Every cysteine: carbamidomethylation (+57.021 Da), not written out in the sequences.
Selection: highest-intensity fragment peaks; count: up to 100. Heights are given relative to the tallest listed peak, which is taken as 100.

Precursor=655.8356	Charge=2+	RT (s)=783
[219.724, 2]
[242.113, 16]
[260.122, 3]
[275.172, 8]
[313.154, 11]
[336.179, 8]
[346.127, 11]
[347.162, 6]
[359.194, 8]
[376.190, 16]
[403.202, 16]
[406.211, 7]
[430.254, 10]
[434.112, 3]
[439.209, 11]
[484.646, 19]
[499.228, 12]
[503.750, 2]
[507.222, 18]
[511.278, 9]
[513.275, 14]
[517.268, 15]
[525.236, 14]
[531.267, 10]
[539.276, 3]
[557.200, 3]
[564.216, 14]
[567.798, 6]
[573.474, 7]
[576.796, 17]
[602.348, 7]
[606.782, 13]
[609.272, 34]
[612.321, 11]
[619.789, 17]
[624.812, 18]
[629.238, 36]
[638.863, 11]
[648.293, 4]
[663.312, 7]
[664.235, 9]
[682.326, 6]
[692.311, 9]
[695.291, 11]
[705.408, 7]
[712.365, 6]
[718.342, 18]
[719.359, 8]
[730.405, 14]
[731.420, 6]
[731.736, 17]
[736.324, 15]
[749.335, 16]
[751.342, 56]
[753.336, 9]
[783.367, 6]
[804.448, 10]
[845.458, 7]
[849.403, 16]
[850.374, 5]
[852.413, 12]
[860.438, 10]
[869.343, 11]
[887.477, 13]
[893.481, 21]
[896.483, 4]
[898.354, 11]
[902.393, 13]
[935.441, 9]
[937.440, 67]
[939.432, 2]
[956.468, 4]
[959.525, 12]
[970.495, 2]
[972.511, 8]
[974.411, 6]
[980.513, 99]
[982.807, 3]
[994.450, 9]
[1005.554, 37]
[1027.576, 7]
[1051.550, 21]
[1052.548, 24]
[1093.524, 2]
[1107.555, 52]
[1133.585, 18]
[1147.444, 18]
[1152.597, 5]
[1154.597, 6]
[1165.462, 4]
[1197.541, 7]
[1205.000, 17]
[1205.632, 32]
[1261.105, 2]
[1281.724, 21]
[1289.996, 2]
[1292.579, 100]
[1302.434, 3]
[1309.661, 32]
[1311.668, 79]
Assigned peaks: 602.348 -> y6; 730.405 -> y7; 893.481 -> y8; 980.513 -> y9; 1051.550 -> y10; 1152.597 -> y11; 576.796 -> y11++; 612.321 -> y12++; 260.122 -> b3; 937.440 -> b9; 994.450 -> b10; 517.268 -> y10-H2O++; 567.798 -> y11-H2O++; 1205.632 -> y12-H2O; 242.113 -> b3-H2O; 313.154 -> b4-H2O; 1052.548 -> y10 M+1
Sequence: SATASYQVEGAVK (very strong, 99%)
Intensity explained: 25%; Cleavages seen: 9 of 12; Neutral mass: 1309.657 Da; Termini: one end was not made by the enzyme; Order not shown by the fragments: V8-E9, A11-K13

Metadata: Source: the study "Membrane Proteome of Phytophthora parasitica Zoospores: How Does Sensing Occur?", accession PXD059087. Source species: Phytophthora nicotianae. Protein cleavage by trypsin. Recorded on timsTOF Pro.